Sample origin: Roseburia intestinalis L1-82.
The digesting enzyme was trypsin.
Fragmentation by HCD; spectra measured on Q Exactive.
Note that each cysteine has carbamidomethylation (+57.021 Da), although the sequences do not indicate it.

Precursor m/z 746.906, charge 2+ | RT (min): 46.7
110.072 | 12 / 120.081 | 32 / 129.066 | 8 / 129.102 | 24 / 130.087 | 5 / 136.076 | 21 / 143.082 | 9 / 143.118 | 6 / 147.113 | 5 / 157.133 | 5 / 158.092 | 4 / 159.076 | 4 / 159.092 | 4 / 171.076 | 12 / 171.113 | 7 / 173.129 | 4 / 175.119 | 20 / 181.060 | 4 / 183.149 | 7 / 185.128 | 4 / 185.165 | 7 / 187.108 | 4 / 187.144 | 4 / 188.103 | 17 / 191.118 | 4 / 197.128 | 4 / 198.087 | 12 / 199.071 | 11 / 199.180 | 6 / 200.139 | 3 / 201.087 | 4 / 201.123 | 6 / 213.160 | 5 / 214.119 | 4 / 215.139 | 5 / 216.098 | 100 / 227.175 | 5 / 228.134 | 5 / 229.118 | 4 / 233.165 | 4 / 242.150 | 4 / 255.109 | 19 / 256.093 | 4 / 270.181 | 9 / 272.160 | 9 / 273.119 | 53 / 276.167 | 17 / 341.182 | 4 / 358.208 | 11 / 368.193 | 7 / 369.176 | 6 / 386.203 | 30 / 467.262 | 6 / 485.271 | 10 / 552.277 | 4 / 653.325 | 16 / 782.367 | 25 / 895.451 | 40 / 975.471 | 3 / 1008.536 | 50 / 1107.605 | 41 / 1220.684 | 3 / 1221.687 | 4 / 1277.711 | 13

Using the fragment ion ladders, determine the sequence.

Neutral precursor mass: 1491.797 Da, from m/z 746.906 at charge 2+.

y series, C-terminal residue first, counted from water plus a proton (19.018):
y1 175.119: +156.101 = R
y2 276.167: +101.048 = T
y4 552.277: +276.110 = a gap that fits E + F (order open)
y5 653.325: +101.048 = T
y6 782.367: +129.042 = E
y7 895.451: +113.084 = L/I
y8 1008.536: +113.085 = L/I
y9 1107.605: +99.069 = V
y10 1220.684: +113.079 = L/I
y11 1277.711: +57.027 = G
From: last y ion; to: whole peptide (MH+); difference: 215.09 = a gap that fits N + T, or Q + S (order open)

Reading from the N-terminal end, the b series starts at a proton (1.007):
b2 216.098: +215.091 = a gap that fits N + T, or Q + S (order open)
b3 273.119: +57.021 = G
b4 386.203: +113.084 = L/I
b5 485.271: +99.068 = V

The steps fix <215.091>GLVLLET<276.110>TR, where a mass stands for residues that they leave open. L stands for leucine or isoleucine, which have the same mass.

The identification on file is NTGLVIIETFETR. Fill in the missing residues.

NT weighs 215.091, for the gap of 215.091.
FE weighs 276.111, for the gap of 276.110.
The peptide's calculated mass is 1491.793 Da.

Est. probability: 99%
Fragment annotation:
b2	216.098
b3	273.119
y8	1008.536
y9	1107.605
y7	895.451
immonium F	120.081
b4	386.203
y6	782.367
y1	175.119
b3-H2O	255.109
y2	276.167
a2	188.103
y5	653.325
y11	1277.711
b2-H2O	198.087
b2-NH3	199.071
a4	358.208
b5	485.271
internal-GLV	270.181
internal-TGL	272.160
internal-LV-CO	185.165
b4-H2O	368.193
internal-GL	171.113
b5-H2O	467.262
b4-NH3	369.176
internal-GL-CO	143.118
internal-II-CO	199.180
internal-II	227.175
internal-LV	213.160
y4	552.277
b3-NH3	256.093
internal-TG	159.076
y1-NH3	158.092
y10 13C	1221.687
y10	1220.684